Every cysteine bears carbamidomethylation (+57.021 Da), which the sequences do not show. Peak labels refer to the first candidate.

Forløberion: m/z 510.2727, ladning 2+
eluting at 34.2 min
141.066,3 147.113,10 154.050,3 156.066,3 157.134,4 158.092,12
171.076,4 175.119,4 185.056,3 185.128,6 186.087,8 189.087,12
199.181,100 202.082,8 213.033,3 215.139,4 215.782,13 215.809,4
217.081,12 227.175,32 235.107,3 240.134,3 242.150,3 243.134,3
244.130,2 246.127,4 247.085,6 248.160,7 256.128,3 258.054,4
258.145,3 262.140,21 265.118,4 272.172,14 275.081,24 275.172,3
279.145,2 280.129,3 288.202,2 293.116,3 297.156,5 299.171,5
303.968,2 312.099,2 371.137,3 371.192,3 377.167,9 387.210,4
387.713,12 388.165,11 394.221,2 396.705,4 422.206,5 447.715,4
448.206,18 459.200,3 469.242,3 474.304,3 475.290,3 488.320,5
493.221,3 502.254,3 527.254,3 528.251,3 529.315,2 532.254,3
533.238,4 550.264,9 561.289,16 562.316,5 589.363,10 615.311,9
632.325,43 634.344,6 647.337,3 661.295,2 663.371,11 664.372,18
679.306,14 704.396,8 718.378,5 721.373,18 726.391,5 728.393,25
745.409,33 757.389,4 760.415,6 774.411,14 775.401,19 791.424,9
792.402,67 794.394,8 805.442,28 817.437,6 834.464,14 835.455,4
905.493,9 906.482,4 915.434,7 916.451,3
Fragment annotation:
147.113 → y1 +K
634.344 → y6
721.373 → y7 +S
834.464 → y8 +L
905.493 → y9 +A
186.087 → b2 +NA
299.171 → b3 +L
258.145 → y2-H2O
817.437 → y8-NH3
158.092 → a2
What it could be: {"NALSSSLAEK": "probable"}
Elemental formula: C42H74N12O17
Monoisotopic mass: 1018.5295 Da
Cleavages seen: 5 of 9
Taxon: Bos taurus
Neutral mass: 1018.531 Da

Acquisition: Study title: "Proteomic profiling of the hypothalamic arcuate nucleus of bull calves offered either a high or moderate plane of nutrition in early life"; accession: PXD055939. Sample from Bos taurus. Experimental condition: material: hypothalamic arcuate nucleus. Proteolytic enzyme: trypsin. Run on Q Exactive HF, fragmented with HCD.